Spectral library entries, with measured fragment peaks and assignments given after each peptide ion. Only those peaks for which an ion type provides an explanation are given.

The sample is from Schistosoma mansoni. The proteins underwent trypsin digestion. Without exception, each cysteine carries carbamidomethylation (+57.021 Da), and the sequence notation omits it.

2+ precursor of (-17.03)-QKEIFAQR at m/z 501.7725
[521.283, 999] <y4>
[86.097, 579] <immonium L/I>
[634.367, 499] <y5>
[763.409, 429] <y6>
[120.081, 344] <immonium F>
[369.177, 315] <b3>
[240.134, 310] <b2>
[374.215, 299] <y3>
[84.081, 286] <immonium K-NH3>
[351.166, 247] <b3-H2O>
[175.119, 241] <y1>
[84.045, 147] <a1>
[222.123, 126] <b2-H2O>
[454.266, 113] <a4>
[102.055, 87] <immonium E>
[482.261, 85] <b4>
[745.401, 81] <y6-H2O>
[101.071, 71] <immonium Q>
[303.177, 66] <y2>
[504.258, 53] <y4-NH3>
[286.152, 45] <y2-NH3>
[223.108, 39] <b2-NH3>
[158.092, 38] <y1-NH3>
[357.189, 24] <y3-NH3>
[112.087, 22] <immonium R-NH3>
[200.103, 21] <internal AQ>
[258.146, 18] <internal KE>
[617.337, 17] <y5-NH3>
Probability: 99%

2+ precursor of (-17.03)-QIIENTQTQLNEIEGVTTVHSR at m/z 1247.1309
[856.461, 999] <y8>
[1683.851, 870] <y15>
[985.506, 847] <y9>
[700.372, 837] <y6>
[1341.683, 593] <y12>
[1098.597, 573] <y10>
[399.209, 491] <y3>
[682.340, 489] <b6>
[1455.771, 472] <y13 13C>
[1454.755, 469] <y13>
[262.151, 260] <y2>
[338.207, 255] <b3>
[664.331, 218] <b6-H2O>
[599.326, 216] <y5>
[498.279, 195] <y4>
[197.128, 181] <a2>
[793.375, 172] <b7-NH3>
[894.427, 160] <b8-NH3>
[1582.831, 141] <y14>
[357.177, 124] <internal IEN>
[792.393, 123] <b7-H2O>
[911.444, 119] <b8>
Probability: 99%

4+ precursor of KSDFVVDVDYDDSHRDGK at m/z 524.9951
[577.299, 999] <b5>
[187.108, 674] <y2-NH3>
[929.407, 409] <y8>
[478.231, 402] <b4>
[215.103, 396] <internal VD>
[251.103, 392] <internal DY-CO>
[699.354, 327] <y6>
[814.378, 305] <y7>
[791.395, 298] <b7>
[1207.496, 244] <y10>
[204.134, 198] <y2>
[549.304, 195] <a5>
[330.130, 169] <internal DVD>
[475.261, 165] <y4>
[147.113, 162] <y1>
[1092.469, 153] <y9>
[350.134, 133] <internal SDF>
[331.163, 110] <b3>
[559.291, 107] <b5-H2O>
[612.320, 98] <y5>
[279.099, 96] <internal DY>
[216.134, 74] <b2>
[449.204, 68] <internal SDFV>
[394.125, 64] <internal DYD>
[450.235, 62] <a4>
[676.365, 54] <b6>
[263.103, 43] <internal DF>
[319.163, 41] <y3>
[313.150, 37] <b3-H2O>
Probability: 99%

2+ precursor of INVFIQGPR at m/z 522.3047
[86.097, 999] <immonium L/I>
[717.404, 296] <y6>
[228.134, 245] <b2>
[816.472, 166] <y7>
[570.336, 159] <y5>
[120.081, 159] <immonium F>
[930.516, 119] <y8>
[175.119, 107] <y1>
[457.252, 88] <y4>
[211.107, 63] <b2-NH3>
[272.171, 63] <y2>
[329.192, 61] <y3>
[312.166, 49] <y3-NH3>
[84.045, 48] <immonium Q-NH3>
[200.139, 43] <a2>
[255.145, 40] <y2-NH3>
[440.224, 35] <y4-NH3>
[101.071, 35] <immonium Q>
[327.202, 28] <b3>
[219.149, 23] <internal VF-CO>
[361.187, 22] <internal NVF>
[214.118, 22] <internal NV>
[87.056, 21] <immonium N>
[247.143, 20] <internal VF>
[112.087, 19] <immonium R-NH3>
Probability: 99%